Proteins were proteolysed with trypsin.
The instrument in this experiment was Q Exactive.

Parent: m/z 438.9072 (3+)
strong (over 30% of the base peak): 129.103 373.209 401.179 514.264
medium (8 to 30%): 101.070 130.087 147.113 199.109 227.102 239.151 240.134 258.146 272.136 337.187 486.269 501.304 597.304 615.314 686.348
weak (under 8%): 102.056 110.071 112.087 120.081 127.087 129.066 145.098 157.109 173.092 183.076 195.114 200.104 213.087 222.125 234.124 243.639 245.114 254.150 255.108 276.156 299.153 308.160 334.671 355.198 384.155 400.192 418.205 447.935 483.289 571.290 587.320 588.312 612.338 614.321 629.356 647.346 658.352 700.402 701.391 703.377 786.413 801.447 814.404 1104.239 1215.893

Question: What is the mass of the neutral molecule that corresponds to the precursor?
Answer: Using (m/z − 1.00728) × 3, the mass is 1313.700 Da.

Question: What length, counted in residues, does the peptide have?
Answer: 11 amino acid residues.

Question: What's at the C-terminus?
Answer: Lysine (K).

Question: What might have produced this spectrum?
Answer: RDEITAQKPEK
Confidence: 0.99

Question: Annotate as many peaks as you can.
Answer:
- 147.113: y1
- 276.156: y2
- 373.209: y3
- 501.304: y4
- 700.402: y6
- 801.447: y7
- 272.136: b2
- 401.179: b3
- 514.264: b4
- 615.314: b5
- 308.160: b5++
- 686.348: b6
- 814.404: b7
- 129.103: y1-H2O
- 130.087: y1-NH3
- 258.146: y2-H2O
- 355.198: y3-H2O
- 483.289: y4-H2O
- 612.338: y5-NH3
- 571.290: y10-NH3++
- 255.108: b2-NH3
- 384.155: b3-NH3
- 597.304: b5-H2O
- 299.153: b5-H2O++
- 334.671: b6-H2O++
- 486.269: a4
- 587.320: a5
- 658.352: a6
- 786.413: a7
- 145.098: internal TA-CO
- 173.092: internal TA
- 199.109: internal PE-CO
- 200.104: internal AQ
- 227.102: internal PE
- 101.070: immonium Q
- 102.056: immonium E
- 112.087: immonium R-NH3

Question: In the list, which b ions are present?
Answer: b2, b3, b4, b5, b6 and b7.

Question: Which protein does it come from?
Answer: Large ribosomal subunit protein uL2 (rplB, A0A0B7GXP4, Treponema phagedenis), residues 21 to 31 (shared; other genes: 1).

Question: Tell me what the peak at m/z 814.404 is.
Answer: The m/z 814.404 peak is b7, meaning the first 7 residues (RDEITAQ), charge 1+.